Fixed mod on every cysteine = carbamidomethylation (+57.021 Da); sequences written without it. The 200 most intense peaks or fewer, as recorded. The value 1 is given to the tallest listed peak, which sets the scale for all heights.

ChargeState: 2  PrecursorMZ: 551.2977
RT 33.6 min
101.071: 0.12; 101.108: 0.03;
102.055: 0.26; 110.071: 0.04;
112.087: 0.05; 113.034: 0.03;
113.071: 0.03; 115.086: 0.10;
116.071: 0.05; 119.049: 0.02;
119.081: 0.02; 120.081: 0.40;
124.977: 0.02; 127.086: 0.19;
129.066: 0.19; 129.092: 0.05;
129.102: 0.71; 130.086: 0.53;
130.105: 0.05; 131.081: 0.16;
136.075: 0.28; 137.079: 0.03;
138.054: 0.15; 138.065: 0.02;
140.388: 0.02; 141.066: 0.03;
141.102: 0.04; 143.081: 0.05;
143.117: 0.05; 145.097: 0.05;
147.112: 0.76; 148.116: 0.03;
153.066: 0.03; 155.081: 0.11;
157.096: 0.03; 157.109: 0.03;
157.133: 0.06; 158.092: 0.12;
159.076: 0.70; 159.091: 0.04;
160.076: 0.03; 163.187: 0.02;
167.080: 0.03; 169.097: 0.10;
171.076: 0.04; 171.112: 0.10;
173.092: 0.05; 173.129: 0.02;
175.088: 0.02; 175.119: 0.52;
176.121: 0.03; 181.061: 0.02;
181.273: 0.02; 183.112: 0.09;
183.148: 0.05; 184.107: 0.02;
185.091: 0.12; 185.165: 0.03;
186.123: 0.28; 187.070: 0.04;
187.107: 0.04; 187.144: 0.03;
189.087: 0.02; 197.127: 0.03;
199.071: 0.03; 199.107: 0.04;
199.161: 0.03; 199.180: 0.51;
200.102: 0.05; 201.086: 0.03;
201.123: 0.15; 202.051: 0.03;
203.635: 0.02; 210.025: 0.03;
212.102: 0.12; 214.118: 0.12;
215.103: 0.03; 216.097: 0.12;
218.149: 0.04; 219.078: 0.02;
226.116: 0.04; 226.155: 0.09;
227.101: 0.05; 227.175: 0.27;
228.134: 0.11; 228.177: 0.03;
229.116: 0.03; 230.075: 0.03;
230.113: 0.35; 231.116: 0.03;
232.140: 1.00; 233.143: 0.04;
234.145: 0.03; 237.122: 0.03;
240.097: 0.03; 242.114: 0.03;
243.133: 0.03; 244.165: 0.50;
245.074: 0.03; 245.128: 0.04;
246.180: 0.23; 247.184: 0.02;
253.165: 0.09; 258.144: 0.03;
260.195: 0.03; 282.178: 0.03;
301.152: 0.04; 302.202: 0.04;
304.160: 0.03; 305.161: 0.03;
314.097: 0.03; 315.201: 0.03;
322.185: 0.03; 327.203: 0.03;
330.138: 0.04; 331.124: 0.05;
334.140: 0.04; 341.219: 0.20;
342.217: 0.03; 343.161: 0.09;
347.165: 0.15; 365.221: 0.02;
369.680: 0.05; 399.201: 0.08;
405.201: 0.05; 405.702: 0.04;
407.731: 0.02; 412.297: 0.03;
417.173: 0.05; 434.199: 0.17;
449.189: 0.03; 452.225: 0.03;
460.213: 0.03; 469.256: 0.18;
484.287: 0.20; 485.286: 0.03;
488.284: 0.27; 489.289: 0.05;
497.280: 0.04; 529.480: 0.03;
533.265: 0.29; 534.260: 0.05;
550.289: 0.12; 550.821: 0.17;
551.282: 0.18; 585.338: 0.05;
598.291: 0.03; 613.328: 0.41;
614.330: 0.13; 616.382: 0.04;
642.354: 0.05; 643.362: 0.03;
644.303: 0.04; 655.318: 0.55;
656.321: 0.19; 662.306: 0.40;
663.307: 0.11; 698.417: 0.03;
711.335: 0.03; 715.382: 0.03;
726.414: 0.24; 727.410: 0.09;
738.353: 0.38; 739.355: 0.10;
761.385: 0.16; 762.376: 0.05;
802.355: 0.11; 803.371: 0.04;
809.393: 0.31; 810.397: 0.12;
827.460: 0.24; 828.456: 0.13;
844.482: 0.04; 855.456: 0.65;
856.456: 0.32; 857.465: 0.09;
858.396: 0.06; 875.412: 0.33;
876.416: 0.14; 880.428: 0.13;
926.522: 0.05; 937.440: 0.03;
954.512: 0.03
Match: LLNVEVSN[Deamidated]GR, 98%
Mods: deamidation on N8; Molecular formula: C46H80N14O17; Precursor error: -1.6 ppm; Share of listed intensity explained: 24%; Bond coverage: 8 of 9; Protein match: Protein fucoxanthin chlorophyll a/c protein (Lhcf17, B7GC99); Precursor neutral mass: 1100.581 Da
Fragment ions:
m/z 175.119: y1
m/z 232.140: y2
m/z 347.165: y3
m/z 434.199: y4
m/z 533.265: y5
m/z 662.306: y6
m/z 761.385: y7
m/z 875.412: y8
m/z 227.175: b2
m/z 341.219: b3
m/z 157.109: y1-H2O
m/z 158.092: y1-NH3
m/z 330.138: y3-NH3
m/z 417.173: y4-NH3
m/z 644.303: y6-H2O
m/z 858.396: y8-NH3
m/z 199.180: a2
m/z 327.203: LNV internal
m/z 343.161: NVE internal
m/z 102.055: imm. E
m/z 112.087: imm. R-NH3
m/z 176.121: y1 M+1
m/z 228.177: b2 M+1
m/z 233.143: y2 M+1
m/z 663.307: y6 M+1
m/z 876.416: y8 M+1

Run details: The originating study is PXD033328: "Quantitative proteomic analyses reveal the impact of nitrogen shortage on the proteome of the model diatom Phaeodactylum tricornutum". Organism(s): Phaeodactylum tricornutum. Sample conditions: strain: Pt1 CCMP2561; material: cells; time: 7 days. Digested with trypsin. Mass spectrometer Q Exactive HF, fragmentation HCD.